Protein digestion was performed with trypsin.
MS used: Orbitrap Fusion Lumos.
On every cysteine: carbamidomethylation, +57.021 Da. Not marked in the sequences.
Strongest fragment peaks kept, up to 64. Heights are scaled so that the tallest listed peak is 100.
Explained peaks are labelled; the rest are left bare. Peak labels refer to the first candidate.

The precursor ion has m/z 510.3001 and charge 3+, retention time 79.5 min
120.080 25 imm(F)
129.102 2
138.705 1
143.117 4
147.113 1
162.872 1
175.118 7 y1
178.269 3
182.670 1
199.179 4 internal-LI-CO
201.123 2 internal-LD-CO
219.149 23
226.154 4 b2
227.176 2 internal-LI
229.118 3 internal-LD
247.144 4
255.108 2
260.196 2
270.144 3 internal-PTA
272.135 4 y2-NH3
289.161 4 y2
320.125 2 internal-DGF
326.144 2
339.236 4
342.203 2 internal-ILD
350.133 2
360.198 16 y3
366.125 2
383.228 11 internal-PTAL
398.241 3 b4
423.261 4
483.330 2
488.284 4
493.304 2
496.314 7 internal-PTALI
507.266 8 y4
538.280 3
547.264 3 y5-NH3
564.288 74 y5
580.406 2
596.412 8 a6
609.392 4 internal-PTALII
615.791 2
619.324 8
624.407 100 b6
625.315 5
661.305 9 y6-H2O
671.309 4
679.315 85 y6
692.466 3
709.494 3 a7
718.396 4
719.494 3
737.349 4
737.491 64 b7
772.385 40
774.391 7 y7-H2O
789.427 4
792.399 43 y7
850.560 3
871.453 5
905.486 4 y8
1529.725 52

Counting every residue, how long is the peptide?
It has 14 residues.

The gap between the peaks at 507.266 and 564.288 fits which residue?
The observed gap, 57.022, agrees with the residue mass of glycine (G), 57.021.

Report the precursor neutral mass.
1527.878 Da, the result of (m/z minus 1.00728) times 3.

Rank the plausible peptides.
KPTALIILDGFANR
Confidence: 99%

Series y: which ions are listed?
y1, y2, y3, y4, y5, y6, y7 and y8.

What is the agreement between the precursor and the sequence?
Referenced to the computed m/z of 510.2997, the error is +0.8 ppm.